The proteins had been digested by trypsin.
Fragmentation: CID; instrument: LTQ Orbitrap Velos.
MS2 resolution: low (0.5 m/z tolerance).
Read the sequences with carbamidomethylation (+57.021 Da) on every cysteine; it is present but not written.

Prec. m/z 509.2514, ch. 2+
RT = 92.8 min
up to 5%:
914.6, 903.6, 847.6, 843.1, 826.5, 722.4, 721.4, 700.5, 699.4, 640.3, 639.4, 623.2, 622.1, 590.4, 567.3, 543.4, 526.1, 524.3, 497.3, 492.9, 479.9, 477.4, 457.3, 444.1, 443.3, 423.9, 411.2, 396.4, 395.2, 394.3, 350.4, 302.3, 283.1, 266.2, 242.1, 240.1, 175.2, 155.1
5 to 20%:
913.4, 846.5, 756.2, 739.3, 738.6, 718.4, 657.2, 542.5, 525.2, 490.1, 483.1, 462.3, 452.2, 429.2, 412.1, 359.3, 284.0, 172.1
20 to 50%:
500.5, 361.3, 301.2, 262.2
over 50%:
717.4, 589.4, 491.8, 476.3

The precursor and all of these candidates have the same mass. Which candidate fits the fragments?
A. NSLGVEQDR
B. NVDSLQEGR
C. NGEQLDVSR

Answer: C
Tally of matched b and y ions: 4 for A, 7 for B and 18 for C.

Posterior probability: 99%
Assigned peaks: 717.4 [y6]; 476.3 [y4]; 589.4 [y5]; 500.5 [p-H2O^2]; 301.2 [b3]; 262.2 [y2]; 361.3 [y3]; 542.5 [b5]; 429.2 [b4]; 525.2 [b5-NH3]; 739.3 [b7-NH3]; 172.1 [b2]; 846.5 [y7]; 284.0 [b3-NH3]; 718.4 [y6 iso1]; 657.2 [b6]; 359.3 [y6^2]; 640.3 [b6-NH3]; 175.2 [y1]; 423.9 [y7^2]; 411.2 [b4-H2O]; 903.6 [y8]; 524.3 [b5-H2O]; 283.1 [b3-H2O]; 700.5 [y6-NH3]; 477.4 [y4 iso1]; 155.1 [b2-NH3]; 826.5 [b8-NH3]; 526.1 [b5-NH3 iso1]; 699.4 [y6-H2O]; 590.4 [y5 iso1]; 639.4 [b6-H2O]; 543.4 [b5 iso1]; 847.6 [y7 iso1]